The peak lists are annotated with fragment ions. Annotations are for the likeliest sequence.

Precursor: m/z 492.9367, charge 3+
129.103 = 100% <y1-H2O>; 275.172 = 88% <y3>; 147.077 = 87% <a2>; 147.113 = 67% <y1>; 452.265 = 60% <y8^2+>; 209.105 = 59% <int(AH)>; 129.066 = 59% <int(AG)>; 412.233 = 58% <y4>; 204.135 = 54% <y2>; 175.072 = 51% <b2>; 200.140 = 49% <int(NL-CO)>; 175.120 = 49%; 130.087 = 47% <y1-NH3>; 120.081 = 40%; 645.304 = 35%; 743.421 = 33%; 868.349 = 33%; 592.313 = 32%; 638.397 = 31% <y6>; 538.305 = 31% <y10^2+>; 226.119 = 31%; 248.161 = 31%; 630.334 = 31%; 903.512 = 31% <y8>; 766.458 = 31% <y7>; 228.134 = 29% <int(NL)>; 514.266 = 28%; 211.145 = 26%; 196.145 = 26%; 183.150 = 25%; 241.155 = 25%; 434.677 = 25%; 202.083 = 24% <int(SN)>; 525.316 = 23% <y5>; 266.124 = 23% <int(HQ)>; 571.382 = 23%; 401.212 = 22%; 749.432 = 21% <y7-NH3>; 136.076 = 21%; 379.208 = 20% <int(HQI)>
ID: SSNLTAHQIIHAGK
Probability: 99%
Mods: none
Precursor mass error: +2.6 ppm
Share of listed intensity explained: 66%
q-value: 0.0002
From protein: Zinc finger protein 616 (ZNF616, Q08AN1)
Measured neutral mass: 1475.788 Da

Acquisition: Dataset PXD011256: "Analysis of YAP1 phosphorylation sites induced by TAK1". The analysed material came from Homo sapiens. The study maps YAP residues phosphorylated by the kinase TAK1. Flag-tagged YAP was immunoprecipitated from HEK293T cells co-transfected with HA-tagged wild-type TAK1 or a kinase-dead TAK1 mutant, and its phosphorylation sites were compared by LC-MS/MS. The sample: strain: HEK293T; material: cells; genotype: Flag-YAP with HA-TAK1 overexpression; extract: anti-Flag immunoprecipitate (YAP). Enzymatic digestion was performed using trypsin. Fragmentation: HCD; instrument: LTQ Orbitrap Elite.